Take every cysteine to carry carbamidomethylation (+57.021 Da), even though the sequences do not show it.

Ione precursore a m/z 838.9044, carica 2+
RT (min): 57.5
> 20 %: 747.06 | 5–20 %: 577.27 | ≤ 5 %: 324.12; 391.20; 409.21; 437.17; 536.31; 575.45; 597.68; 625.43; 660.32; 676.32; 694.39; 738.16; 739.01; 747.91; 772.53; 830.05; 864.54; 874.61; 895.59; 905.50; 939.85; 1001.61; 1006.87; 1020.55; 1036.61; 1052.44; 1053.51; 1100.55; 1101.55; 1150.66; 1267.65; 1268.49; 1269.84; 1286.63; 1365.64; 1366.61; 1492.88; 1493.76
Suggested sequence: AIPGASQFNDVWSER
Estimated confidence: 99%
PTMs: none
Elemental formula: C74H109N21O24
Protein: Enoyl-[acyl-carrier-protein] reductase [NADH] (L860_05270, A0A9X5LTZ6)
Stretches of unproven order: A1-I2, P3-A5, S6-Q7, N9-D10, S13-R15
Labelled peaks:
| m/z | ion |
|---|---|
| 391.20 | y3 |
| 577.27 | y4 |
| 676.32 | y5 |
| 747.06 | y13^2 |
| 830.05 | precursor-H2O^2 |
| 905.50 | y7 |
| 1052.44 | y8 |
| 1053.51 | y8 iso1 |
| 1100.55 | b11 |
| 1101.55 | b11 iso1 |
| 1267.65 | y10 |
| 1268.49 | y10 iso1 |
| 1286.63 | b12 |

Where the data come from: The sample is from Cutibacterium granulosum DSM 20700. The proteins had been digested by trypsin. Acquisition: CID on Orbitrap Fusion Lumos. Low-resolution MS/MS; allow 0.5 m/z on fragment masses.